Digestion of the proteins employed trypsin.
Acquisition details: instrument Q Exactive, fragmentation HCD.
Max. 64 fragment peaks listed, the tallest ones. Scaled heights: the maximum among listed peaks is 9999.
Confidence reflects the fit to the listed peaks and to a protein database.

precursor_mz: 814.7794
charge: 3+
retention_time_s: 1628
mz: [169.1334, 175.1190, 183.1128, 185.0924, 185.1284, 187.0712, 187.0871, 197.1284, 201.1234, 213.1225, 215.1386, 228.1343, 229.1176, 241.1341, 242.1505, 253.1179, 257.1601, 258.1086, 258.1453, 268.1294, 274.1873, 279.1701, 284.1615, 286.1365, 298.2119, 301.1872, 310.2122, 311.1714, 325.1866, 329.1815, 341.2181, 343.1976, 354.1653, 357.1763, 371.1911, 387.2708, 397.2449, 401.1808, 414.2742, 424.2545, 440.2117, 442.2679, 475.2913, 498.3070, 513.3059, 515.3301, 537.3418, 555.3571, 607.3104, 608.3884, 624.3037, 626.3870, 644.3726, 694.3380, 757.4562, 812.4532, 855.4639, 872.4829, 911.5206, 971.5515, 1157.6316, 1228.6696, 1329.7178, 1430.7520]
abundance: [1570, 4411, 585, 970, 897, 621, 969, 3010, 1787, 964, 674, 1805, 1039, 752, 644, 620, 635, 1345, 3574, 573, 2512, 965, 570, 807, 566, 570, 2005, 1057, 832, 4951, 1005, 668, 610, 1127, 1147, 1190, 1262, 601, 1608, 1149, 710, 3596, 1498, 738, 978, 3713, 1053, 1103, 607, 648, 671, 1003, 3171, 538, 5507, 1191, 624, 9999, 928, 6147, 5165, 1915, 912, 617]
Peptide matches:
  TGVAIIAGEVTTTAWVDLEQIVR, probability 98%
Mods: none; Chemical formula: C109H180N28O35; Calculated monoisotopic mass: 2441.3166 Da; Error: -0.1 ppm; Intensity explained: 77%; Bond coverage: 18 of 22; Precursor neutral mass: 2441.316 Da; Stretches of unproven order: T1-V3, I6-A7, G8-E9
Identified fragments: 175.1190 = y1+, 274.1873 = y2+, 387.2708 = y3+, 515.3301 = y4+, 644.3726 = y5+, 757.4562 = y6+, 872.4829 = y7+, 971.5515 = y8+, 1157.6316 = y9+, 1228.6696 = y10+, 1329.7178 = y11+, 1430.7520 = y12+, 258.1453 = b3+, 329.1815 = b4+, 442.2679 = b5+, 626.3870 = b7+, 812.4532 = b9+, 911.5206 = b10+, 257.1601 = y2-NH3+, 498.3070 = y4-NH3+, 855.4639 = y7-NH3+, 311.1714 = b4-H2O+, 424.2545 = b5-H2O+, 537.3418 = b6-H2O+, 301.1872 = a4+, 414.2742 = a5+, 183.1128 = internal-VT-H2O, 185.1284 = internal-AI, 187.0712 = internal-GE, 201.1234 = internal-VT, 228.1343 = internal-GVA, 229.1176 = internal-EV, 242.1505 = internal-QI, 258.1086 = internal-EQ, 298.2119 = internal-AII, 341.2181 = internal-QIV, 357.1763 = internal-AGEV, 371.1911 = internal-LEQ, 401.1808 = internal-WVD